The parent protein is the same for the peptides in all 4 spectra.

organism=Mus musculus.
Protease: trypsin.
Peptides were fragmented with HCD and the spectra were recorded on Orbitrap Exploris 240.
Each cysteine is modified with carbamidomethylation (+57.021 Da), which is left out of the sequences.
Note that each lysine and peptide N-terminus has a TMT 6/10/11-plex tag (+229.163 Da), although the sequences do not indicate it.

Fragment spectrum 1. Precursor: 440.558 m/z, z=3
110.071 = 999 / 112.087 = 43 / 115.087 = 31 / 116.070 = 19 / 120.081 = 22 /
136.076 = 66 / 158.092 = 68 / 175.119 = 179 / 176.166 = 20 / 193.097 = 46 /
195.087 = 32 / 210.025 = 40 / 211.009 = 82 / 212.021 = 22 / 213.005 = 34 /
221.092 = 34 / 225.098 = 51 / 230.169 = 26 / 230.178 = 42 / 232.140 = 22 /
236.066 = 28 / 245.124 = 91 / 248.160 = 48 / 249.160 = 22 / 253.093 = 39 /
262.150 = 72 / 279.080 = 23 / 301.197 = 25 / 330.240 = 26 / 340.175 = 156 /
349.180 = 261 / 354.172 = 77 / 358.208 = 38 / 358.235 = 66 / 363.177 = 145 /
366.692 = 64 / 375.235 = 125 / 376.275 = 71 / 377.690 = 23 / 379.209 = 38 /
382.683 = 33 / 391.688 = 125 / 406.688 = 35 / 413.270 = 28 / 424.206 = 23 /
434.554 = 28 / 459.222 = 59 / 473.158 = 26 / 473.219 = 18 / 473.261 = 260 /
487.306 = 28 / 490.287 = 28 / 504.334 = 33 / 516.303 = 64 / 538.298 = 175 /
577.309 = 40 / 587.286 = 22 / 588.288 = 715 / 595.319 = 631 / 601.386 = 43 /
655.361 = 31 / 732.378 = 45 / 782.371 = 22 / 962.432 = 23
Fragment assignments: 175.119 y1; 262.150 y2; 375.235 y3; 538.298 y4; 595.319 y5; 732.378 y6; 366.692 y6²⁺; 424.206 y7²⁺; 962.432 y8; 588.288 b3; 363.177 b4²⁺; 391.688 b5²⁺; 473.219 b6²⁺; 158.092 y1-NH3; 245.124 y2-NH3; 358.208 y3-NH3; 577.309 y5-H2O; 354.172 b4-H2O²⁺; 382.683 b5-H2O²⁺; 434.554 prec-H2O³⁺; 193.097 int(GY-CO); 195.087 int(HG); 221.092 int(GY); 225.098 int(DH-CO); 253.093 int(DH); 110.071 immonium H; 112.087 immonium R-NH3; 136.076 immonium Y; 230.169 cleaved tag
Assignment: QDDHGYISR, probability 99%

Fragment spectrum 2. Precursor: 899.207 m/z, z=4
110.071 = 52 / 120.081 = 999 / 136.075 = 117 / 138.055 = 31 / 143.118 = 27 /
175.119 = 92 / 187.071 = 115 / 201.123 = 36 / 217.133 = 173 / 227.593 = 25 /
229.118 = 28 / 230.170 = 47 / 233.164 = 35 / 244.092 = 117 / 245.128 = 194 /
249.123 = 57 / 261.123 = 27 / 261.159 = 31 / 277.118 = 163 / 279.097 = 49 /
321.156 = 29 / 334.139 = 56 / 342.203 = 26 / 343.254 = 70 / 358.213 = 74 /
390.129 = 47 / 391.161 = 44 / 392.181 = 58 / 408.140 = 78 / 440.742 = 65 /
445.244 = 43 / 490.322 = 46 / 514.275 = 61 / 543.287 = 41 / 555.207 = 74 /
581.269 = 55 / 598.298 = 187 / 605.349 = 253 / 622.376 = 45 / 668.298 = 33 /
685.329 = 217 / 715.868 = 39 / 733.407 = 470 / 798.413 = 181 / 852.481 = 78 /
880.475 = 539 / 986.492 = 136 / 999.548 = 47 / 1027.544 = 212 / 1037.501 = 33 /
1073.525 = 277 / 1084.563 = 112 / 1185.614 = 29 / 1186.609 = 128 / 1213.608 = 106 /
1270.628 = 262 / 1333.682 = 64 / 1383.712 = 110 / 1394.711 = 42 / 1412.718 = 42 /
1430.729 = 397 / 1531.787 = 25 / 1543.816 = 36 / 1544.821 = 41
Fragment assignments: 175.119 y1; 598.298 y4; 685.329 y5; 798.413 y6; 986.492 y8; 1073.525 y9; 1186.609 y10; 1333.682 y11; 1430.729 y12; 715.868 y12²⁺; 1543.816 y13; 343.254 b1; 490.322 b2; 605.349 b3; 733.407 b4; 880.475 b5; 1027.544 b6; 1084.563 b7; 1213.608 b8; 1270.628 b9; 1383.712 b10; 321.156 y2-NH3; 581.269 y4-NH3; 668.298 y5-NH3; 1412.718 y12-H2O; 852.481 a5; 999.548 a6; 1185.614 a8; 187.071 int(GE); 201.123 int(LS); 217.133 int(PF-CO); 229.118 int(DL); 233.164 int(LF-CO); 244.092 int(DQ); 245.128 int(PF); 249.123 int(FE-CO); 261.123 int(PY); 261.159 int(LF); 277.118 int(FE); 279.097 int(YD); 334.139 int(FGE); 342.203 int(DLL); 358.213 int(LPF); 390.129 int(EYD-H2O); 391.161 int(FDQ); 392.181 int(YDL); 408.140 int(EYD); 445.244 int(PFLS); 555.207 int(FEYD); 120.081 immonium F; 136.075 immonium Y; 230.170 cleaved tag; 1544.821 y13 M+1
Assignment: LFDQFFGEGLFEYDLLPFLSSTISPYYR, probability 99%

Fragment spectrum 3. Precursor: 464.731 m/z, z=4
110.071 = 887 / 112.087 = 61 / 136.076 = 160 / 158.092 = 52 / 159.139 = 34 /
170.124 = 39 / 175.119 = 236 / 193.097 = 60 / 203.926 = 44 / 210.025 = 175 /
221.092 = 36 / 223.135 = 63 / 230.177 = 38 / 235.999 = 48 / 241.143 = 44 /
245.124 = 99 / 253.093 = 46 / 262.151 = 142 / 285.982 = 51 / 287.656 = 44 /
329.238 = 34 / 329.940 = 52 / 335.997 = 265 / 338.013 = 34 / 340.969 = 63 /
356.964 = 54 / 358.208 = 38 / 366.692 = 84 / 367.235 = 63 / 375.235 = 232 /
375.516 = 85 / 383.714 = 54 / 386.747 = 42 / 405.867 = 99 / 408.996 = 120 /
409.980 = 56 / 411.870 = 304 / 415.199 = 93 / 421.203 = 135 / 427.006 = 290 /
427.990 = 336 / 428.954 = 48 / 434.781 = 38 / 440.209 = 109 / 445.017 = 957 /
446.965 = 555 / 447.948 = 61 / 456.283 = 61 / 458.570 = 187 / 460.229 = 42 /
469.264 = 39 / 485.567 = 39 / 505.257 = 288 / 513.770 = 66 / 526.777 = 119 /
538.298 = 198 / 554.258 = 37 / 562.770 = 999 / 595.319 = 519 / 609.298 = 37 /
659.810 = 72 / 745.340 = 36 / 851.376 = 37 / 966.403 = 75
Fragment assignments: 175.119 y1; 262.151 y2; 375.235 y3; 538.298 y4; 595.319 y5; 366.692 y6²⁺; 745.340 y12²⁺; 367.235 b1; 241.143 b2²⁺; 383.714 b4²⁺; 505.257 b6²⁺; 562.770 b7²⁺; 375.516 b7³⁺; 421.203 b8³⁺; 659.810 b9²⁺; 440.209 b9³⁺; 158.092 y1-NH3; 245.124 y2-NH3; 358.208 y3-NH3; 415.199 y7-H2O²⁺; 554.258 b7-NH3²⁺; 460.229 prec-H2O⁴⁺; 193.097 int(GY-CO); 221.092 int(GY); 253.093 int(DH); 110.071 immonium H; 112.087 immonium R-NH3; 136.076 immonium Y
Assignment: HNERQDDHGYISR, probability 99%

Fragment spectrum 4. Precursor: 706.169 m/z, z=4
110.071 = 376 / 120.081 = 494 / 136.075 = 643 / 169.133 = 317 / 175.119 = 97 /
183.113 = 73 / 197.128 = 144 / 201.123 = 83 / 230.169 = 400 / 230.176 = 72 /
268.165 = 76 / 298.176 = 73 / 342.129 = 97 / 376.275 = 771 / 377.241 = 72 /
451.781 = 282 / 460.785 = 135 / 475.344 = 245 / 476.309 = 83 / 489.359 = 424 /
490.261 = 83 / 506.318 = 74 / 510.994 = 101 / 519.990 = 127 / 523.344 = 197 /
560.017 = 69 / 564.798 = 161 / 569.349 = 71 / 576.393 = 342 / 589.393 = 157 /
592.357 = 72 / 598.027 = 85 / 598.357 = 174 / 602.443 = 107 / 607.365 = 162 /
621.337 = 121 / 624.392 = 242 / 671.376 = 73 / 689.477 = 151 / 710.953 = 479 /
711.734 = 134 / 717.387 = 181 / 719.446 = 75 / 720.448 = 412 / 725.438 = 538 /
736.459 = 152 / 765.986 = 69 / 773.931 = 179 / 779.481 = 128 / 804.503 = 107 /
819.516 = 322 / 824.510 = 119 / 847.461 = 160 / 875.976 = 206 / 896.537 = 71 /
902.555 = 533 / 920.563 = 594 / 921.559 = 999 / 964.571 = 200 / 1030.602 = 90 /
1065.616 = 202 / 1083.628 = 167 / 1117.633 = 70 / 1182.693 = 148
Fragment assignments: 376.275 y1; 475.344 y2; 576.393 y3; 689.477 y4; 804.503 y5; 1030.602 y7; 1117.633 y8; 377.241 b1; 476.309 b2; 589.393 b3; 736.459 b4; 964.571 b6; 710.953 b8²⁺; 779.481 b9²⁺; 519.990 b9³⁺; 896.537 b11²⁺; 598.027 b11³⁺; 711.734 b14³⁺; 342.129 int(PED); 110.071 immonium H; 120.081 immonium F; 230.169 cleaved tag; 598.357 b11³⁺ M+1
Assignment: FVIFLDVKHFSPEDLTVK, probability 99%

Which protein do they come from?
Alpha-crystallin A chain (Cryaa, P24622).

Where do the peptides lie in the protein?
LFDQFFGEGLFEYDLLPFLSSTISPYYR (22-49), FVIFLDVKHFSPEDLTVK (94-111), HNERQDDHGYISR (123-135), QDDHGYISR (127-135).

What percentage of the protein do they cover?
30% of the sequence (59 out of 196 residues).